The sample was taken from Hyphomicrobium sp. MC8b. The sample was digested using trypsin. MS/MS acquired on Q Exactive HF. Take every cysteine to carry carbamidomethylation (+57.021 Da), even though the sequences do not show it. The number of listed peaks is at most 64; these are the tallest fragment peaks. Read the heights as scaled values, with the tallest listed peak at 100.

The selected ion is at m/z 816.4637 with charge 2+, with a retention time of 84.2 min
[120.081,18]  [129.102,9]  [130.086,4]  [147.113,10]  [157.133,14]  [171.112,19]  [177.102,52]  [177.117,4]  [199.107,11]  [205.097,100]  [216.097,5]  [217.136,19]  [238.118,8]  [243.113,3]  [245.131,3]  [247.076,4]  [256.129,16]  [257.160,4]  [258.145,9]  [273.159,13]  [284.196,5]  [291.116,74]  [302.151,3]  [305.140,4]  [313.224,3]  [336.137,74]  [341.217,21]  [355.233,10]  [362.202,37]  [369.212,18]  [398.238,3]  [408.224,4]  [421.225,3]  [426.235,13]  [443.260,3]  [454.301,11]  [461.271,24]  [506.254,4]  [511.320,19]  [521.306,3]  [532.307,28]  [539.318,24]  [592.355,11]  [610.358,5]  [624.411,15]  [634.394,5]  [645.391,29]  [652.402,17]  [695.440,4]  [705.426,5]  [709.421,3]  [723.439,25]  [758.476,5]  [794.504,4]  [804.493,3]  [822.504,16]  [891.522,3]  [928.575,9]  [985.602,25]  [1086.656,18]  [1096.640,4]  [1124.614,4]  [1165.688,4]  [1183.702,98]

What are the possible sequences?
GFMLPTGLGILAVSQK (99%)

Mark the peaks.
205.10 (b2) | 1183.70 (y12) | 336.14 (b3) | 177.10 (a2) | 362.20 (y3) | 645.39 (y6) | 532.31 (y5) | 985.60 (y10) | 461.27 (y4) | 539.32 (internal-PTGLGI) | 341.22 (internal-GLGI) | 217.14 (internal-ML-CO) | 171.11 (internal-GL) | 1086.66 (y11) | 120.08 (Imm-F) | 369.21 (internal-LPTG) | 256.13 (internal-PTG) | 426.24 (internal-PTGLG) | 199.11 (internal-PT) | 592.36 (y12^2) | 147.11 (y1) | 355.23 (internal-GILA) | 258.15 (y2-NH3) | 928.58 (y9) | 129.10 (y1-H2O) | 238.12 (internal-PTG-H2O) | 758.48 (y7) | 284.20 (internal-LGI) | 216.10 (internal-SQ) | 257.16 (y2-H2O) | 130.09 (y1-NH3) | 1165.69 (y12-H2O) | 443.26 (y4-H2O) | 245.13 (internal-ML)

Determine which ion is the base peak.
m/z 205.097 represents b2, namely the first 2 residues (GF), charge 1+.

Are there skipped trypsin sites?
Missed cleavages: none.

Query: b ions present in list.
b2 and b3.